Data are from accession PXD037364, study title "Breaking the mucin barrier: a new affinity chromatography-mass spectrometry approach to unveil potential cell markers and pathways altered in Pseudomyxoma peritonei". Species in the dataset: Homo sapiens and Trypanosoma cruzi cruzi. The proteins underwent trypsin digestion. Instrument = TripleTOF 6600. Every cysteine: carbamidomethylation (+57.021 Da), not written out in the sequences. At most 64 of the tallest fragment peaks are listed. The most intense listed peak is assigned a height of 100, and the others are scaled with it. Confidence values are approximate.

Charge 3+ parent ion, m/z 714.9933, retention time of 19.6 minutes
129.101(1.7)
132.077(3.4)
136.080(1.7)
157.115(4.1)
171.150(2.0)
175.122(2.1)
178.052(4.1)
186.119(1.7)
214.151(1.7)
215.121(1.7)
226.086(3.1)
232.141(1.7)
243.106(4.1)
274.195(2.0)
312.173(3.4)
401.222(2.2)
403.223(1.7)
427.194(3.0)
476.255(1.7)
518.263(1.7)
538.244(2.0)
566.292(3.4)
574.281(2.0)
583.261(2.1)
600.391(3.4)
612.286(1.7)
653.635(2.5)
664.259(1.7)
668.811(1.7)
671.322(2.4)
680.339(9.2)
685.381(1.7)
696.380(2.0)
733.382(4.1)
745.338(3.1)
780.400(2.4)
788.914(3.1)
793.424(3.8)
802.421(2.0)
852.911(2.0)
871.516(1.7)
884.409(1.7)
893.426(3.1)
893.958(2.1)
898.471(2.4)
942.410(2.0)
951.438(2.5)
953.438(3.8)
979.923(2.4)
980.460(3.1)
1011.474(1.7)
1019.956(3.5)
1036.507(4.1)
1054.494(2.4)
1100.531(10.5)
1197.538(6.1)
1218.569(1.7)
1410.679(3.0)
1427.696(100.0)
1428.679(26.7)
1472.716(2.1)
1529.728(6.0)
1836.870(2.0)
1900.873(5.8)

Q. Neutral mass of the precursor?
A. 2141.958 Da, found by subtracting 1.00728 from the m/z and multiplying the difference by 3.

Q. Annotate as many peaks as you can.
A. 175.122 [y1+], 403.223 [y3+], 566.292 [y4+], 680.339 [y5+], 793.424 [y6+], 953.438 [y7+], 1472.716 [y11+], 1529.728 [y12+], 893.426 [y14++], 1900.873 [y15+], 243.106 [b2+], 884.409 [y14-H2O++], 1836.870 [y15-CH4SO+], 942.410 [y15-NH3++], 226.086 [b2-NH3+]

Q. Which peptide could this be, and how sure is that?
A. NQDQQGPFKM(ox)CLNYEVR [very high, 99%]